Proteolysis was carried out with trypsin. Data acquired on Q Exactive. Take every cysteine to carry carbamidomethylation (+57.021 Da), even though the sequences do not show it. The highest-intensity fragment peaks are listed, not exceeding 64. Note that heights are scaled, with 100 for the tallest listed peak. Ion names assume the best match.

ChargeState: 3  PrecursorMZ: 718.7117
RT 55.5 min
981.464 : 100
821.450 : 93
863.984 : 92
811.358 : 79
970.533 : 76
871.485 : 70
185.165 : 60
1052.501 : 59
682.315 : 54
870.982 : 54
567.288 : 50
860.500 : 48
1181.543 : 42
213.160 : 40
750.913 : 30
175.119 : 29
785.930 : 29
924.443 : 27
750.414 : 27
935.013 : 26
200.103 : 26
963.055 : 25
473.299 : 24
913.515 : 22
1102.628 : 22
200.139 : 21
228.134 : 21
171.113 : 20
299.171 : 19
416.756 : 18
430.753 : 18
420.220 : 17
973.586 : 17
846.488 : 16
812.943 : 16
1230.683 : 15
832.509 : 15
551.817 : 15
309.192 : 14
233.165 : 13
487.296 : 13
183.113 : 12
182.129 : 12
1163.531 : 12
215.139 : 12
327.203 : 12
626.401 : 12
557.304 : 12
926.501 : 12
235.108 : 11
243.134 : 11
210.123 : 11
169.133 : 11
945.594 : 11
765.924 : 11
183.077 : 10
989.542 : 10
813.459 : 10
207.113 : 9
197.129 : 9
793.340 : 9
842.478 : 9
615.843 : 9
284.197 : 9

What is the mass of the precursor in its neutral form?
By the relation M = (m/z − 1.00728) × 3, M is 2153.113 Da.

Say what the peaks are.
y1 (175.119), y4 (420.220), y5 (567.288), y6 (682.315), y7 (811.358), y8 (924.443), y9 (981.464), y10 (1052.501), y11 (1181.543), b5 (626.401), b7 (860.500), b7^2+ (430.753), b8 (973.586), b8^2+ (487.296), b9 (1102.628), b9^2+ (551.817), b11 (1230.683), b11^2+ (615.843), y11-H2O (1163.531), a7 (832.509), a8 (945.594)

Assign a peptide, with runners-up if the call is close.
KREVLSFIEAGLEDFSASR - 99%

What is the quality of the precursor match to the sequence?
Error +0.7 ppm vs. calculated m/z 718.7112.

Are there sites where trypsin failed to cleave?
Missed cleavages: 2; C-terminal to K1 and R2.

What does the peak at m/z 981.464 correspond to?
Ion: y9. m/z: 981.464. Corresponds to the last 9 residues (GLEDFSASR), charge 1+.

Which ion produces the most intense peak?
The identity of the m/z 981.464 peak is y9: the last 9 residues (GLEDFSASR), charge 1+.